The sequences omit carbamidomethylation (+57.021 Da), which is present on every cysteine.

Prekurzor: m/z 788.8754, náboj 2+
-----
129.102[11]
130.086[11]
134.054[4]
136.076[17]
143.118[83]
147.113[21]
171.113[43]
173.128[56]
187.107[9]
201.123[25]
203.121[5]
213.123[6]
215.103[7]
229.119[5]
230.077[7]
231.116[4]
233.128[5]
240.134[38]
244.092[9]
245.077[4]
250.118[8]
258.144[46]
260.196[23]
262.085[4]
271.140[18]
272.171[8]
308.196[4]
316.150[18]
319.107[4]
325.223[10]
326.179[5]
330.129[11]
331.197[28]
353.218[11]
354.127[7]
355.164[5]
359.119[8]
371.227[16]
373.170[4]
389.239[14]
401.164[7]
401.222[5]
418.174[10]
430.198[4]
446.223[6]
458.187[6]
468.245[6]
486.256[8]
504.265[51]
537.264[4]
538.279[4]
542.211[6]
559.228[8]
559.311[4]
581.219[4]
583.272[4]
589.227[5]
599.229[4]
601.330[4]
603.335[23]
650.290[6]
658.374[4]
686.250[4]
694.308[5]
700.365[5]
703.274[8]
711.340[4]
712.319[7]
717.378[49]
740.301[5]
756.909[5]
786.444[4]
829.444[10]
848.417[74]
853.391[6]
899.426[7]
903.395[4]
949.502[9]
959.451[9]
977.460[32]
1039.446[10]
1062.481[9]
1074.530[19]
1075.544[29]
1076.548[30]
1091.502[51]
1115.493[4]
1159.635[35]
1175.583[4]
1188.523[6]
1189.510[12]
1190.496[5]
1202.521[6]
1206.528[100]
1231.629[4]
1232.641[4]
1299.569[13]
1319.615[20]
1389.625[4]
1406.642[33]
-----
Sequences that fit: {"GISLDNEMNVDELK": 0.99}
Modified residues: none; Chemical formula: C65H109N17O26S; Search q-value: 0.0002
Annotated peaks:
1206.528,y10
143.118,a2
848.417,y7
173.128,int. IS-28
1091.502,y9
504.265,y4
717.378,y6
258.144,b3
171.113,b2
240.134,b3-18
1406.642,y12
977.460,y8
201.123,int. IS
603.335,y5
260.196,y2
147.113,y1
1319.615,y11
316.150,int. SLD
371.227,b4
389.239,y3
1189.510,y10-17
130.086,y1-17
353.218,b4-18
129.102,y1-18
244.092,int. NE
187.107,int. VD-28
959.451,y8-18
359.119,int. DNE
486.256,b5
712.319,b7-17
230.077,int. DN
215.103,int. VD
468.245,b5-18
1188.523,b11
458.187,int. NVDE
229.119,int. LD
1389.625,y12-17
583.272,b6-17
245.077,int. DE
Apparently also in the isolation window: VGNM[Oxidation]PLYQVLDPSK, 2+, precursor 788.91. Ions: b3 271.140, y3 331.197, b4 418.174, y4 446.223, y5 559.311, y6 658.374, y8 949.502, y10 1159.635

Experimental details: The sample was taken from Segatella baroniae B14. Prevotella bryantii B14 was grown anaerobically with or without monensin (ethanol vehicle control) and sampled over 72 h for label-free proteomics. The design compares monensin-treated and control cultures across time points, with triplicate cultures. Recorded for this sample: strain: B14; material: cells; medium: M2-B. The protease used was trypsin. Spectra were acquired by HCD fragmentation; the instrument was Q Exactive HF.